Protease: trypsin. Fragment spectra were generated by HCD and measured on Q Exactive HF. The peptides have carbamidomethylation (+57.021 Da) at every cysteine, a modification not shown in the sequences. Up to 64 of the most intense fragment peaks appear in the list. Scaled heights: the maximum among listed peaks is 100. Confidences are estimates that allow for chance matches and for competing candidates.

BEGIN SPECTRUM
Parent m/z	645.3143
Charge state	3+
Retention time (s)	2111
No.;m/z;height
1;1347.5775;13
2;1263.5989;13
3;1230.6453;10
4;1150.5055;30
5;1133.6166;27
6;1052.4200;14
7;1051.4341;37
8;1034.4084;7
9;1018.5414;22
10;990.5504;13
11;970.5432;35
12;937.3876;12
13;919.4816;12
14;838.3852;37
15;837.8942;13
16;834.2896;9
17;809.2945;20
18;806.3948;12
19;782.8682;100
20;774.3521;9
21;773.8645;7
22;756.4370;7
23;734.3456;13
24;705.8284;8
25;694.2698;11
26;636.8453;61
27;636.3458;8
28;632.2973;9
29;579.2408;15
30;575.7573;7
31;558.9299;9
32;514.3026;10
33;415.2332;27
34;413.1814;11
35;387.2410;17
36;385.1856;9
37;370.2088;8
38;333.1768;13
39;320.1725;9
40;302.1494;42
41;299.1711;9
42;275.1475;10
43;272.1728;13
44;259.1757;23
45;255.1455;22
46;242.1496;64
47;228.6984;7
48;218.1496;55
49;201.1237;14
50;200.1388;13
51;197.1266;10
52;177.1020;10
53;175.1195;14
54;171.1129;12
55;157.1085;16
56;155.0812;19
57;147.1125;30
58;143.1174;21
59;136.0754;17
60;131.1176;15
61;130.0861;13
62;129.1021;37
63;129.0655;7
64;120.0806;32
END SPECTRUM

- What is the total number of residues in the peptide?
  Number of residues: 18.

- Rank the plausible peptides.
  - AGLQPGFLVNKDDMDDAK: near certain

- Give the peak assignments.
  120.0806: Imm-F
129.0655: b2
129.1021: y1-18
130.0861: y1-17
143.1174: int GL-28
147.1125: y1
155.0812: int PG
171.1129: int GL
200.1388: y2-18
201.1237: y2-17
218.1496: y2
242.1496: b3
299.1711: int GLQ
302.1494: int PGF
333.1768: y3
370.2088: b4
415.2332: int PGFL
514.3026: int PGFLV
575.7573: y10^2
579.2408: y5
632.2973: y11^2
694.2698: y6
705.8284: y12^2
734.3456: y13^2
773.8645: y14-18^2
774.3521: y14-17^2
782.8682: y14^2
809.2945: y7
837.8942: y15-18^2
838.3852: y15-17^2
937.3876: y8
1034.4084: y9-17
1051.4341: y9
1150.5055: y10
1263.5989: y11